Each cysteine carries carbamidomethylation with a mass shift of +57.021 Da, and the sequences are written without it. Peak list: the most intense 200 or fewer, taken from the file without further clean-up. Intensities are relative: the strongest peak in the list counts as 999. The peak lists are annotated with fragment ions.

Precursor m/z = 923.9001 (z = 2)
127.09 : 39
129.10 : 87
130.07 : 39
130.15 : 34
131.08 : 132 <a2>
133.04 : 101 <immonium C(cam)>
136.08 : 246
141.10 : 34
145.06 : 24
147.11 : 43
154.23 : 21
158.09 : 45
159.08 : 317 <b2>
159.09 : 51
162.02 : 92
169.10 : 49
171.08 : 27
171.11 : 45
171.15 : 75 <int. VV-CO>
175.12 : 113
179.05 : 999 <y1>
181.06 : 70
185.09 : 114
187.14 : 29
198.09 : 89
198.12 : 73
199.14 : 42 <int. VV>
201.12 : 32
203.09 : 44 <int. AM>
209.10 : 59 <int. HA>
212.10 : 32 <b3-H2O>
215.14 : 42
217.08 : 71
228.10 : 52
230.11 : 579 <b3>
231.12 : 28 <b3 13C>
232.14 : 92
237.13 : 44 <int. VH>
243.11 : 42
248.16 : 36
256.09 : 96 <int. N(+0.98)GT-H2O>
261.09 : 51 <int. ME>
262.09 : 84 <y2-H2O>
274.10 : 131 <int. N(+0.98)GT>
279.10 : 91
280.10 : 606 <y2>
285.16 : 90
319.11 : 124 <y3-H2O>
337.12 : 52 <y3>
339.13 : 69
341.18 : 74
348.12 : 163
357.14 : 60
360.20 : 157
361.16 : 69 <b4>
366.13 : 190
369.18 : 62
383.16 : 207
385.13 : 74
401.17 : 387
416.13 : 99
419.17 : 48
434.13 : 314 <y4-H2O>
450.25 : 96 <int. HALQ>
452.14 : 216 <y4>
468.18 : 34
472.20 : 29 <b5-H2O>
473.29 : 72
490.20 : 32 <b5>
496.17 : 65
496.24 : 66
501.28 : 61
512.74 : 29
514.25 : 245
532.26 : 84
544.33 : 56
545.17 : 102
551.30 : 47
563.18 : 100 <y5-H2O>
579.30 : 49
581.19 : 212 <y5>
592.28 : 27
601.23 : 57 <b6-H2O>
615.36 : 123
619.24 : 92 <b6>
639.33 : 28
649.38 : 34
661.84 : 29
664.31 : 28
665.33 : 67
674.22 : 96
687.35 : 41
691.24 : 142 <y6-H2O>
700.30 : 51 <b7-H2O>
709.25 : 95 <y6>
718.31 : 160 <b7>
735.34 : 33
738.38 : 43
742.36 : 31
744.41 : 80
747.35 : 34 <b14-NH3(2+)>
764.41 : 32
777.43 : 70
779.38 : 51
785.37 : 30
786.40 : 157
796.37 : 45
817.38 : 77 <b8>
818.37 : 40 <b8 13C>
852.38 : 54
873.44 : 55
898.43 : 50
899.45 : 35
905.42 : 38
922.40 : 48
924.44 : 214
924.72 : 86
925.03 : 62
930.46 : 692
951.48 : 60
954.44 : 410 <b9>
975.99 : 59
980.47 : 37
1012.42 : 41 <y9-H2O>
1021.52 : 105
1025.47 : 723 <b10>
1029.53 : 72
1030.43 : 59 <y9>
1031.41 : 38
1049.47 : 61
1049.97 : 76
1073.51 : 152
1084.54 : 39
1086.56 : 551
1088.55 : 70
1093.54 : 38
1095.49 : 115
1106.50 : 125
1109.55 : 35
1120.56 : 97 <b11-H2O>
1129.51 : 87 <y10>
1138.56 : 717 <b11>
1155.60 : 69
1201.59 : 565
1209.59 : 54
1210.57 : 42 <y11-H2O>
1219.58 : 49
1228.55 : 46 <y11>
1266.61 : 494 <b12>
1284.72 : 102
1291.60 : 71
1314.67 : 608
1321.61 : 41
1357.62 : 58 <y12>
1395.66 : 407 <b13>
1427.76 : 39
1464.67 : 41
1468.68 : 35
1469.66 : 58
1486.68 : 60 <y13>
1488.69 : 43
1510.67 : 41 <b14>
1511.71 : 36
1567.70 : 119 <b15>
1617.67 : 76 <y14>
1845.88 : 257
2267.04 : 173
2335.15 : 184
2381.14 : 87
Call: SAAMEEVVHALQEN(+0.98)GTC - 0.99
Mods: deamidation on N14
Calculated mass: 1845.7873 Da
Precursor mass error: -0.9 ppm
Explained intensity: 45%
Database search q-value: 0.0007
Protein match: UDP-N-acetylmuramoyl-tripeptide--D-alanyl-D-alanine ligase (murF, A0AA42QVY6)
Position in protein: 436-452
Taxon: Enterobacter cloacae

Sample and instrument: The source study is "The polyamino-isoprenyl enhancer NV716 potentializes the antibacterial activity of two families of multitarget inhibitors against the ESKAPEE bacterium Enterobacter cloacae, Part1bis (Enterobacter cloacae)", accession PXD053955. Sample from Enterobacter cloacae. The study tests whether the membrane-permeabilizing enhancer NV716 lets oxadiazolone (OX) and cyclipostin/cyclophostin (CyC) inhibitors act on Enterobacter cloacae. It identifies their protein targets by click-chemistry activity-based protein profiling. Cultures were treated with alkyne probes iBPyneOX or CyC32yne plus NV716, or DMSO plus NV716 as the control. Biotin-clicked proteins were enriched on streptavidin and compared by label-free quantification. Conditions of this sample: strain: ATCC 23355; material: cell lysate; extract: streptavidin enrichment of click-labelled proteins. Digestion was done with trypsin. The mass spectrometer was Q Exactive Plus. Fragments with a clear isotope pattern were recalculated as singly charged ions.